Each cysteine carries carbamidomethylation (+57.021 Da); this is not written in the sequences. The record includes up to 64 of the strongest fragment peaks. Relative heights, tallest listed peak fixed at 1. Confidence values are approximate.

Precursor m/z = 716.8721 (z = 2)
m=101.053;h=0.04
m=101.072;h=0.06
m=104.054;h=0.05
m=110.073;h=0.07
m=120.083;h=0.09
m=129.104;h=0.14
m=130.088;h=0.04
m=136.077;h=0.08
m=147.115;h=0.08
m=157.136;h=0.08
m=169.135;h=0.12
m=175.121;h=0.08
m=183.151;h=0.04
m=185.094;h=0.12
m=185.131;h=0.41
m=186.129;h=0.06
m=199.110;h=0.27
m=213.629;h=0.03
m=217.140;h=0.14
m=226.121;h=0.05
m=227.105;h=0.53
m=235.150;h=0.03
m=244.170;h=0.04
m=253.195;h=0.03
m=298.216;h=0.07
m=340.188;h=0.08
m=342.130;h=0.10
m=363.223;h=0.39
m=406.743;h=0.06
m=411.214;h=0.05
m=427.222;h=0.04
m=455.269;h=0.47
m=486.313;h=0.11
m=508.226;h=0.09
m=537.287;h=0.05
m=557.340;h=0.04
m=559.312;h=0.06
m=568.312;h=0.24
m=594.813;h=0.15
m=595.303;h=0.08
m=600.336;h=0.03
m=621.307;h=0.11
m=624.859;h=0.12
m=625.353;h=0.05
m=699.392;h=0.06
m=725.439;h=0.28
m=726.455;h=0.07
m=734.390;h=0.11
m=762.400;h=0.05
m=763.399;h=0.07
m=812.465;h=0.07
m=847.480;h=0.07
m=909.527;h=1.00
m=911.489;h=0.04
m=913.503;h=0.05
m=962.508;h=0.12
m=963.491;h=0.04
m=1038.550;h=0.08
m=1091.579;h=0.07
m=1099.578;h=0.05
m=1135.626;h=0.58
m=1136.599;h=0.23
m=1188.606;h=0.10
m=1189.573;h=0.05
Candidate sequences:
  IMPEDIIINCSK - high
PTMs: only the fixed ones; Calculated monoisotopic mass: 1431.7102 Da; Share of listed intensity explained: 15%; Bonds covered: 7 of 11; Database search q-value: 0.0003; Organism: Homo sapiens; Observed mass: 1431.730 Da; Order not fixed by the main ion series: I1-M2, P3-E4, N9-S11
Matched peaks:
y(10)(2+) 594.81
y(1)-H2O 129.10
a(2) 217.14
y(8) 962.51
y(6) 734.39
y(5) 621.31
y(10) 1188.61
y(4) 508.23
y(1) 147.12
y(7) 847.48
imm. M 104.05
y(1)-NH3 130.09

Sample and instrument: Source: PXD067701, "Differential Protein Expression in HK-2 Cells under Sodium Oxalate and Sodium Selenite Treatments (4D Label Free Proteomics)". organism=Homo sapiens. Recorded for this sample: strain: HK-2; material: cells. Proteins were subjected to digestion with trypsin. Acquisition details: instrument Q Exactive, fragmentation HCD.